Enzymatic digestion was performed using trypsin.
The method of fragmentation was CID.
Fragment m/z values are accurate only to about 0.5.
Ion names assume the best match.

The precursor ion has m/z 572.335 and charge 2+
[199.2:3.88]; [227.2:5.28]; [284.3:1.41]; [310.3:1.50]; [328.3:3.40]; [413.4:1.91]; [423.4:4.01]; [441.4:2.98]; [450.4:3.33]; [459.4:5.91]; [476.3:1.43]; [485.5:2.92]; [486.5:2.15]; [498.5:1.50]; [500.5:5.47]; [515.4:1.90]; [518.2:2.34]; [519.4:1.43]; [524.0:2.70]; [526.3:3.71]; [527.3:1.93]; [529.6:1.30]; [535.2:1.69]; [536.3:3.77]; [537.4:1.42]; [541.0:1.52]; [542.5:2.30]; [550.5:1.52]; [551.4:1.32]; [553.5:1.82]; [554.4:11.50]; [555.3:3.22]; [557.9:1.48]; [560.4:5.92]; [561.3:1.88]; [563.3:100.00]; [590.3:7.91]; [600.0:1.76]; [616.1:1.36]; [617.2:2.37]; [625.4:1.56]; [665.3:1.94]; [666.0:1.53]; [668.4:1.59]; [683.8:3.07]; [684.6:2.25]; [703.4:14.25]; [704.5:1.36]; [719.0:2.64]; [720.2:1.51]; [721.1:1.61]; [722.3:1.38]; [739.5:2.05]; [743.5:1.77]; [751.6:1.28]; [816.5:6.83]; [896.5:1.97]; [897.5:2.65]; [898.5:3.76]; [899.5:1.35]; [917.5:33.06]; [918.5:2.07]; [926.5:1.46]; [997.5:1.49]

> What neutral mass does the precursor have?
1142.655 Da, obtained as 2 × (m/z − 1.00728).

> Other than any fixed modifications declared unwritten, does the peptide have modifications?
None.

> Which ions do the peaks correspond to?
590.3 y(5) | 703.4 y(6) +I | 816.5 y(7) +L | 917.5 y(8) +T | 227.2 b(2) +LL | 328.3 b(3) +T | 441.4 b(4) +L | 554.4 b(5) +I | 423.4 b(4)-H2O | 536.3 b(5)-H2O | 199.2 a(2) | 563.3 prec-H2O^2 | 537.4 b(5)-H2O M+1 | 555.3 b(5) M+1 | 704.5 y(6) M+1 | 918.5 y(8) M+1

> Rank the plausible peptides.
{"LLTLINEEAK": "confident"}

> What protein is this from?
Endoplasmic reticulum transmembrane protein (CGI_10020710, K1S3U6), residues 131 to 140 (shared; other genes: 4).

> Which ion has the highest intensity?
The signal at m/z 563.3 corresponds to prec-H2O^2, namely the whole peptide after loss of water.